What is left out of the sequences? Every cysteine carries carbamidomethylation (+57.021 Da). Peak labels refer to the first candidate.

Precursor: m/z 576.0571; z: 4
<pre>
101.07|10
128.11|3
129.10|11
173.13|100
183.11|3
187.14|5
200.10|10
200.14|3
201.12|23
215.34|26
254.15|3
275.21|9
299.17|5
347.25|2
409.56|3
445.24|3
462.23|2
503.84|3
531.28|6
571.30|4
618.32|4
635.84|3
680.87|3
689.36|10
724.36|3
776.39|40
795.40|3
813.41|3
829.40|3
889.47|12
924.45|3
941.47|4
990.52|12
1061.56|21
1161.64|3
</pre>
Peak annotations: 275.21 = y2 +KK, 618.32 = y5 +NND, 689.36 = y6 +A, 776.39 = y7 +S, 889.47 = y8 +I, 445.24 = y8^2+, 990.52 = y9 +T, 1061.56 = y10 +A, 531.28 = y10^2+, 201.12 = b2 +TV, 829.40 = b7, 571.30 = b10^2+ +IAQ, 129.10 = y1-H2O, 635.84 = y12-H2O^2+, 183.11 = b2-H2O, 173.13 = a2, 200.10 = AQ internal, 299.17 = AQV internal, 101.07 = immonium Q
Best candidate: TVENKEQIAQVATISANNDKK - very strong, 99%
Monoisotopic mass: 2300.1972 Da; Mass error: +0.9 ppm; Share of listed intensity explained: 80%; Bonds covered: 10 of 20; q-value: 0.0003; From protein: Chaperonin GroEL (groEL, B9L698); Protein positions: 137-157; Neutral mass: 2300.199 Da; Order taken from the database: T1-V2, E3-Q7, I8-Q10, N17-D19

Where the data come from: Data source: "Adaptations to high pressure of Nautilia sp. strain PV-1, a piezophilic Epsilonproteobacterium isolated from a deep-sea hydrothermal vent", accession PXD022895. The sample originates from Nautilia sp. PV-1. The study examines how hydrostatic pressure affects protein expression in a piezophilic, thermophilic, chemolithoautotrophic deep-sea vent bacterium. Cells were grown in a high-pressure continuous culture at high pressure (20 MPa) and low pressure, and in low-pressure batch culture, and compared by label-free spectral-counting proteomics with two biological and two technical replicates. Sample details: strain: PV-1; material: cells; genome: NZ_CP026530. Proteolysis was carried out with trypsin. The mass spectrometer used for acquisition was Q Exactive HF.